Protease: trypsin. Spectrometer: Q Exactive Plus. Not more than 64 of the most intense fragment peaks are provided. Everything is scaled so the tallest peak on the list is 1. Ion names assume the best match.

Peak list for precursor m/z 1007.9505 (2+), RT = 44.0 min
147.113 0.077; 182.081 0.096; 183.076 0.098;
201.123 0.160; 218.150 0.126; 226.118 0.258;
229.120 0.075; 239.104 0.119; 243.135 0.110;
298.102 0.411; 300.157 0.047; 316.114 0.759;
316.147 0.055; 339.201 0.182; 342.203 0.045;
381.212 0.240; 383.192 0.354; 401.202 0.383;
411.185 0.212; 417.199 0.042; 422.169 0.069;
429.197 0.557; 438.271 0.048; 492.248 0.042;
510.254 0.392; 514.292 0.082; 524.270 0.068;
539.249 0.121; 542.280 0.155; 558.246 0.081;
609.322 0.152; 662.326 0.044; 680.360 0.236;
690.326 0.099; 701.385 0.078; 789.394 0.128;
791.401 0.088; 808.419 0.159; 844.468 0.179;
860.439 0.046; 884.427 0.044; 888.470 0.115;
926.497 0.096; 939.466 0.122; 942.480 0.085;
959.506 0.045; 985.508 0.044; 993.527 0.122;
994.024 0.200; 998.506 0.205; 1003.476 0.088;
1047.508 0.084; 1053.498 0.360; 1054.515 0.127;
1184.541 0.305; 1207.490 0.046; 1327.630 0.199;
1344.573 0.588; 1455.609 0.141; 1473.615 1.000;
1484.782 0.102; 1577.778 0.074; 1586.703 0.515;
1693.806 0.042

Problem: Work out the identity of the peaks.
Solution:
m/z 147.113: y1
m/z 183.076: b2-H2O
m/z 201.123: y2-NH3
m/z 218.150: y2
m/z 229.120: internal DI
m/z 243.135: internal IE
m/z 298.102: b3-H2O
m/z 300.157: internal ADI
m/z 316.114: b3
m/z 342.203: internal DII
m/z 381.212: y3
m/z 401.202: a4
m/z 411.185: b4-H2O
m/z 429.197: b4
m/z 492.248: y4-H2O
m/z 510.254: y4
m/z 524.270: b5-H2O
m/z 542.280: b5
m/z 609.322: y5
m/z 680.360: y6
m/z 791.401: y7-NH3
m/z 808.419: y7
m/z 939.466: y8
m/z 1053.498: y9
m/z 1184.541: y10
m/z 1207.490: b10
m/z 1344.573: y11
m/z 1455.609: y12-H2O
m/z 1473.615: y12
m/z 1586.703: y13

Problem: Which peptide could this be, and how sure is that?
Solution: EADIIEC[Carbamidomethyl]MNMQAVEYAK
Assignment confidence: firm

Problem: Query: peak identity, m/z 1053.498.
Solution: For m/z 1053.498, the assignment is y9: the last 9 residues (NMQAVEYAK), charge 1+.

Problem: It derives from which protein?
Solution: GH26 domain-containing protein (NEZAVI_LOCUS674, A0A9P0E386), residues 97 to 113 (not unique: other genes encoding it, 1).

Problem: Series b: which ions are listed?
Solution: b3, b4, b5 and b10.